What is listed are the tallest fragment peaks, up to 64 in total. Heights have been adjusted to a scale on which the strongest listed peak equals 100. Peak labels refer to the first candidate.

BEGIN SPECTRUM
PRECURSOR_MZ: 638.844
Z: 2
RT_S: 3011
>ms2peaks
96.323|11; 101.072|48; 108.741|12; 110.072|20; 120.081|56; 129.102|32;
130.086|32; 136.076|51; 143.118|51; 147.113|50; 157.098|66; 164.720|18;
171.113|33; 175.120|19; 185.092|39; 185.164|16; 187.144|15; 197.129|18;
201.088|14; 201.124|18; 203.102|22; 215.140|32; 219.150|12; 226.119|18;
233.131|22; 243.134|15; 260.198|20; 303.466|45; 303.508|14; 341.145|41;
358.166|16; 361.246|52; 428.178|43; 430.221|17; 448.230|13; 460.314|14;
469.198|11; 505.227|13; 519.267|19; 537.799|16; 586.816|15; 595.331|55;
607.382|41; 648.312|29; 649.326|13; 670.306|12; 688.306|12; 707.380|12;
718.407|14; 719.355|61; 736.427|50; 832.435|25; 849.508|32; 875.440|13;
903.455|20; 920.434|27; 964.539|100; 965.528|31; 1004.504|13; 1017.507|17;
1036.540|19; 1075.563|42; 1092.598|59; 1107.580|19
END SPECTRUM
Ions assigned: Q immonium = 101.072, F immonium = 120.081, y(1)-H2O = 129.102, y(1)-NH3 = 130.086, y(1) = 147.113, a(2) = 157.098, b(2) = 185.092, int TL-CO = 187.144, int TL-H2O = 197.129, int VT = 201.124, int TL = 215.140, int PQ = 226.119, int IE = 243.134, y(2) = 260.198, int PQD = 341.145, y(3) = 361.246, b(4) = 428.178, y(4) = 460.314, int DIEF = 505.227, y(9)-H2O 2+ = 537.799, y(10)-NH3 2+ = 586.816, y(10) 2+ = 595.331, y(5) = 607.382, b(6) = 670.306, y(6)-H2O = 718.407, y(6) = 736.427, y(7) = 849.508, y(8) = 964.539, y(9)-NH3 = 1075.563, y(9) = 1092.598
Candidate peptides:
- SPQDIEFVTLK, 99%
Modified residues: none
Explained intensity: 59%
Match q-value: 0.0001
Order not fixed by the main ion series: none

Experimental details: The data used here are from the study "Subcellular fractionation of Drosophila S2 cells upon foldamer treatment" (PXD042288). This one is from Drosophila melanogaster. The study examines how synthetic foldamers that mimic double-stranded DNA affect the chromatin-bound proteome, with a focus on interference with the origin recognition complex. Drosophila cells were grown with 10 µM foldamer or without foldamer for 48 h, then separated into subcellular fractions for proteomic comparison. Sample details: material: cultured cells; medium: Schneider's Drosophila medium; time: 48 h. Digestion of the proteins employed trypsin. Peptides were fragmented with HCD and the spectra were recorded on Q Exactive HF.